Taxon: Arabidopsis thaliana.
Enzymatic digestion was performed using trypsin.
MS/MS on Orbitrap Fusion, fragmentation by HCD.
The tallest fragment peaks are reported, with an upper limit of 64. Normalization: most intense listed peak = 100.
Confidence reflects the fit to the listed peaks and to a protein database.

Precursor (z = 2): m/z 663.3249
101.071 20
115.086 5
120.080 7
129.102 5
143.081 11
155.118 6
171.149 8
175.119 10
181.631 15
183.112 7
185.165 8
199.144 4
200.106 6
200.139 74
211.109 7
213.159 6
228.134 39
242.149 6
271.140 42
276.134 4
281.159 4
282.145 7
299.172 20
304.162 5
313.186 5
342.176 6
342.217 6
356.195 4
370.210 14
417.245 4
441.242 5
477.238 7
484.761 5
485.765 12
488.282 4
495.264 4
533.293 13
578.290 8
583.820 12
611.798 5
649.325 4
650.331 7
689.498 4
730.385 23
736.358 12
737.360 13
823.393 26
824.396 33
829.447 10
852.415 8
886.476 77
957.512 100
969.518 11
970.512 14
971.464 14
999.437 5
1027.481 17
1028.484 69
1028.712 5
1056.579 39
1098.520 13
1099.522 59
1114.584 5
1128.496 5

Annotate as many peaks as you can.
a(2) 200.139, b(2) 228.134, y(8) 823.393, imm. Q 101.071, b(3) 299.172, y(10) 1027.481, y(11) 1098.520, y(7) 736.358, y(1) 175.119, y(5) 578.290, b(3)-NH3 282.145, imm. F 120.080, y(4) 477.238, b(2)-NH3 211.109, int LAG 242.149, y(6) 649.325, int AGF 276.134, b(4) 356.195, b(3)-H2O 281.159

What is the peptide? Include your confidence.
NLAGFSSATSQSR
Match probability: 99%

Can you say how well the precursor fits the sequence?
With a calculated m/z of 663.3258, the error comes to -1.4 ppm.

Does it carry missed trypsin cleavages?
Zero.